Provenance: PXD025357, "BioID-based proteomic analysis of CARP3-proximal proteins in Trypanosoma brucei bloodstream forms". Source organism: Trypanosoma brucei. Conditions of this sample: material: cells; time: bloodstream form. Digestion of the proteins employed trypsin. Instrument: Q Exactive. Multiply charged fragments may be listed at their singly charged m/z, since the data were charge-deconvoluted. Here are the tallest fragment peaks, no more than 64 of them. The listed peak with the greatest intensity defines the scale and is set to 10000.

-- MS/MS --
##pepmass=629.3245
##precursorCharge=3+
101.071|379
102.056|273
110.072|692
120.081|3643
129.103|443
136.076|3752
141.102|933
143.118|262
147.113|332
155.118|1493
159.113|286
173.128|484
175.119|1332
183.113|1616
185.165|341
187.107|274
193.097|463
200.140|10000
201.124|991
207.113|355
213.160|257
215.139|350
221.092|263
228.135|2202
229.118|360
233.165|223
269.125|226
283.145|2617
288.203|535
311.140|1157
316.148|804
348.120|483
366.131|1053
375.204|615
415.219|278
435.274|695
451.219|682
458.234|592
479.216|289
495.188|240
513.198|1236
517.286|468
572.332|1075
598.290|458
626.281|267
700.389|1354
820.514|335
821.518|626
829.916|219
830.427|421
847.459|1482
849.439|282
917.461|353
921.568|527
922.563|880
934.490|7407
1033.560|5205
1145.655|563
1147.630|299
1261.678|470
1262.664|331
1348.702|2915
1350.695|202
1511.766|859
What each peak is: [(175.12, "y_1 +R"), (288.20, "y_2 +L"), (435.27, "y_3 +F"), (572.33, "y_4 +H"), (700.39, "y_5 +Q"), (847.46, "y_6 +F"), (934.49, "y_7 +S"), (1033.56, "y_8 +V"), (517.29, "y_8 2+"), (1261.68, "y_10 +DI"), (1348.70, "y_11 +S"), (1511.77, "y_12 +Y"), (829.92, "y_13 2+ +F"), (228.14, "b_2 +NI"), (375.20, "b_3 +F"), (830.43, "y_6-NH3"), (917.46, "y_7-NH3"), (200.14, "a_2"), (159.11, "internal VS-CO"), (185.17, "internal IV-CO"), (187.11, "internal VS"), (201.12, "internal DI-CO"), (213.16, "internal IV"), (229.12, "internal DI"), (283.15, "internal FY-CO"), (311.14, "internal FY"), (316.15, "internal SDI"), (348.12, "internal YSD-H2O"), (366.13, "internal YSD"), (415.22, "internal SDIV"), (479.22, "internal YSDI"), (513.20, "internal FYSD"), (101.07, "Q immonium"), (110.07, "H immonium"), (120.08, "F immonium"), (136.08, "Y immonium")]
Putative peptide: NIFYSDIVSFQHFLR
Conf.: 99%
Mods: none | Chemical formula: C90H128N22O23 | Theoretical neutral mass: 1884.9523 Da | Bonds covered: 12 of 14 | Protein match: ubiquitinyl hydrolase 1 (Tb09.211.4910, Q38D19) | Location: 775-789 | Precursor neutral mass: 1884.952 Da | Stretches of unproven order: N1-I2, D6-I7